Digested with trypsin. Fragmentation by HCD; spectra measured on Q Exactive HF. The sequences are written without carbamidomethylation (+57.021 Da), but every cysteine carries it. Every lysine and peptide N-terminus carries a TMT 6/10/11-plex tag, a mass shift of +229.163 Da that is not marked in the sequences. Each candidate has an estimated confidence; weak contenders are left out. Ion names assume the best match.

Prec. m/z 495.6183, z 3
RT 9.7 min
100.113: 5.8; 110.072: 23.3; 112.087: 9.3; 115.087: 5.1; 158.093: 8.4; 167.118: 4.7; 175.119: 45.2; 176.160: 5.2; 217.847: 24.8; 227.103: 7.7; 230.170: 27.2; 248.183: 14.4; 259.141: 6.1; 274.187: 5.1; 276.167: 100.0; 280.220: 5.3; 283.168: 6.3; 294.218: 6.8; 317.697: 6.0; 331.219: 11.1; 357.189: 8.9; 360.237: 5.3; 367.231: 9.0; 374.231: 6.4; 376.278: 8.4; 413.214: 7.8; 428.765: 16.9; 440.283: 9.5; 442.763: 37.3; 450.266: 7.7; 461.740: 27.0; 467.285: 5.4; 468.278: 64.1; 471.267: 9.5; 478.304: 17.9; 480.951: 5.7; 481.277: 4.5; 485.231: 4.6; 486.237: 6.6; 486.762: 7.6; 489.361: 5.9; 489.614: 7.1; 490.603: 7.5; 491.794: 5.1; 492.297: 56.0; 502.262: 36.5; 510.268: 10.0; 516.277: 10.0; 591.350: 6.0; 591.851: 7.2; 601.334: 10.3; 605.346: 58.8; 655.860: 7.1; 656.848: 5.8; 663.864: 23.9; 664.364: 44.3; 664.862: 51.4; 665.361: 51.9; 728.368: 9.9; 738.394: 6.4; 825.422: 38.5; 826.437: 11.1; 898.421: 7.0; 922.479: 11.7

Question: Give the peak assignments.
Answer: 110.072 [imm H], 112.087 [imm R-NH3], 158.093 [y1-NH3], 175.119 [y1], 230.170 [whole tag], 259.141 [y2-NH3], 276.167 [y2], 294.218 [b1^2+], 374.231 [b2^2+], 442.763 [b3^2+], 485.231 [y4-NH3], 489.614 [p-H2O^3+], 492.297 [b4^2+], 502.262 [y4], 601.334 [y5], 605.346 [b6^2+], 738.394 [y6], 898.421 [y7]

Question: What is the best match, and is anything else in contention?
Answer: KCHVPETR
Chance of being right: 0.99
Lower-ranked matches: n/a

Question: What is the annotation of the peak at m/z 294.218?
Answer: That peak, m/z 294.218, is b1^2+: the first residue (K), charge 2+.

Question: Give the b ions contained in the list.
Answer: b1, b2, b3, b4 and b6.